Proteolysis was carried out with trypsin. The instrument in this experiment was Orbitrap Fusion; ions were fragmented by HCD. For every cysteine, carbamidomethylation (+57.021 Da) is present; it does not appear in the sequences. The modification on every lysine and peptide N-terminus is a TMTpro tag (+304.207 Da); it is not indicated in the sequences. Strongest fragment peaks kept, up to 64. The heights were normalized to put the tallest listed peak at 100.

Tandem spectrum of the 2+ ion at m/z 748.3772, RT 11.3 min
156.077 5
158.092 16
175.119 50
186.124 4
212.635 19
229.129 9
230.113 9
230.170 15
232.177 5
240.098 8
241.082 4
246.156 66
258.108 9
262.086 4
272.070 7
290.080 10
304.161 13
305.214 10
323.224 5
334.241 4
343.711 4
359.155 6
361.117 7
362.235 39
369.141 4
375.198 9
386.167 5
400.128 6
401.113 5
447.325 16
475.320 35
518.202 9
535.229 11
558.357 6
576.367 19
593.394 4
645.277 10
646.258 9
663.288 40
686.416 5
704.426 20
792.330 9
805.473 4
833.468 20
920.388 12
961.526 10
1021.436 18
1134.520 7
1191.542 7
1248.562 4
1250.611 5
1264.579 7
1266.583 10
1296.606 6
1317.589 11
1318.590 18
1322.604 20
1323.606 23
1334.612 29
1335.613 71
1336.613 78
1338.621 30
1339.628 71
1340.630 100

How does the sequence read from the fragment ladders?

Precursor neutral mass is 1494.740 Da (m/z 748.3772, charge state 2+).

y fragments, read from the C-terminus, starting with one water and one proton (19.018):
y1 175.119: +156.101 = R
y2 246.156: +71.037 = A
y3 375.198: +129.042 = E
y4 535.229: +160.031 = C(+57.02)
y5 663.288: +128.059 = Q
y6 792.330: +129.042 = E
y7 920.388: +128.058 = Q
y8 1021.436: +101.048 = T
y9 1134.520: +113.084 = L/I
Subtracting the last y ion from MH+: 361.23 = G with the terminal +304.21

Here is the b series, read from the N-terminus and starting from a proton (1.007):
b1 362.235: +361.228 = G with the terminal +304.21
b2 475.320: +113.085 = L/I
b3 576.367: +101.047 = T
b4 704.426: +128.059 = Q
b5 833.468: +129.042 = E
b6 961.526: +128.058 = Q
b8 1250.611: +289.085 = a gap that could be C(+57.02) + E
MH+ less water exceeds the last b ion by 227.13, corresponding to a gap that could be A + R, or L/I + N, or Q + V

The peptide matched here is GITQEQCEAR; its mass is calculated as 1494.742 Da. These steps cannot tell L from I.

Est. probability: 99%
Fragment assignments: 158.092: y1-NH3; 175.119: y1; 229.129: y2-NH3; 230.113: internal TQ; 240.098: internal QE-H2O; 246.156: y2; 258.108: internal QE; 262.086: internal CE-CO; 272.070: internal CE-H2O; 290.080: internal CE; 305.214: cleaved tag; 334.241: a1; 359.155: internal TQE; 361.117: internal CEA; 362.235: b1; 375.198: y3; 386.167: internal QEQ; 447.325: a2; 475.320: b2; 518.202: y4-NH3; 535.229: y4; 558.357: b3-H2O; 576.367: b3; 645.277: y5-H2O; 646.258: y5-NH3; 663.288: y5; 686.416: b4-H2O; 704.426: b4; 792.330: y6; 805.473: a5; 833.468: b5; 920.388: y7; 961.526: b6; 1021.436: y8; 1134.520: y9; 1250.611: b8